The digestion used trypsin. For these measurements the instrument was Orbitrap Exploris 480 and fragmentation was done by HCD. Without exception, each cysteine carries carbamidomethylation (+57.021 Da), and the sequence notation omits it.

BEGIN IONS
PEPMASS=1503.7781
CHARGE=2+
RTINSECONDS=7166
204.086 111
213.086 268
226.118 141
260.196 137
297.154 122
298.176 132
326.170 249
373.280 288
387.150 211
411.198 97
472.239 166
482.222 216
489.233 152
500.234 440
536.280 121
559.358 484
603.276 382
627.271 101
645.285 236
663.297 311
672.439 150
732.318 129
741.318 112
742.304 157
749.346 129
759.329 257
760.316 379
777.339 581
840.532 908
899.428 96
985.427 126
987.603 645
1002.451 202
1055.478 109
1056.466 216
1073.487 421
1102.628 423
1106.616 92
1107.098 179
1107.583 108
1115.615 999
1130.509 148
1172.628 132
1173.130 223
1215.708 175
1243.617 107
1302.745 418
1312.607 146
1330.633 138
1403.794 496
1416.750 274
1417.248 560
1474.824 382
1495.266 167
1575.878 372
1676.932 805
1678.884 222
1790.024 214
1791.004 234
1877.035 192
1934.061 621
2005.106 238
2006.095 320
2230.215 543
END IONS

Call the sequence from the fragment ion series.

Precursor: m/z 1503.7781; charge: 2+; neutral mass: 3005.542 Da.

From a start of water plus a proton (19.018), the y ions read from the C-terminal end:
y2 260.196: +241.178 = perhaps K + L/I (order unknown)
y3 373.280: +113.084 = L/I
y4 559.358: +186.078 = W
y5 672.439: +113.081 = L/I
y7 840.532: +168.093 = perhaps A + P (order unknown)
y8 987.603: +147.071 = F
y9 1102.628: +115.025 = D
y10 1215.708: +113.080 = L/I
y11 1302.745: +87.037 = S
y12 1403.794: +101.049 = T
y13 1474.824: +71.030 = A
y14 1575.878: +101.054 = T
y15 1676.932: +101.054 = T
y16 1790.024: +113.092 = L/I
y18 1934.061: +144.037 = perhaps G + S (order unknown)
y19 2005.106: +71.045 = A
y21 2230.215: +225.109 = perhaps P + Q (order unknown)
Going from the last y ion to the whole peptide (MH+): 776.33 = residues not identified by this step

The b series goes from the N-terminus, and its starting value is a proton (1.007):
b 387.150: +386.143 = residues not identified by this step
b 500.234: +113.084 = L/I
b 663.297: +163.063 = Y
b 777.339: +114.042 = N
b 1002.451: +225.112 = perhaps P + Q (order unknown)
b 1073.487: +71.036 = A
b 1130.509: +57.022 = G
b 1330.633: +200.124 = perhaps L/I + S, or T + V (order unknown)

From b 1130.509, y 1790.024 and the neutral mass: 87.02 = S

These singly charged ions give only part of the sequence: (386.143 Da)LYN(225.112 Da)AGSLTTATSLDF(168.093 Da)LWL(241.178 Da). L = Leu or Ile.

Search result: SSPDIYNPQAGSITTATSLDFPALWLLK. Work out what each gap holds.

- SSPD: calculated 386.144, observed 386.143
- PQ: calculated 225.111, observed 225.112
- PA: calculated 168.090, observed 168.093
- LK: calculated 241.179, observed 241.178
Its calculated mass is 3005.539 Da, and the precursor gives 3005.542.

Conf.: very strong
Ions assigned: 260.20: y2 | 373.28: y3 | 559.36: y4 | 672.44: y5 | 840.53: y7 | 987.60: y8 | 1102.63: y9 | 1215.71: y10 | 1302.75: y11 | 1403.79: y12 | 1474.82: y13 | 1575.88: y14 | 1676.93: y15 | 1790.02: y16 | 1877.04: y17 | 1934.06: y18 | 2005.11: y19 | 2230.22: y21 | 1115.62: y21++ | 1172.63: y22++ | 1416.75: y26++ | 387.15: b4 | 500.23: b5 | 663.30: b6 | 777.34: b7 | 1002.45: b9 | 1073.49: b10 | 1130.51: b11 | 1330.63: b13 | 1107.10: y21-NH3++ | 482.22: b5-H2O | 645.29: b6-H2O | 759.33: b7-H2O | 760.32: b7-NH3 | 985.43: b9-NH3 | 1055.48: b10-H2O | 1056.47: b10-NH3 | 1312.61: b13-H2O | 472.24: a5 | 749.35: a7 | 1495.27: precursor-NH3++ | 213.09: int(PD) | 226.12: int(PQ) | 297.15: int(PQA) | 326.17: int(PDI) | 411.20: int(NPQA) | 489.23: int(PDIY) | 603.28: int(PDIYN) | 1173.13: y22++ isotope | 1417.25: y26++ isotope | 2006.10: y19 isotope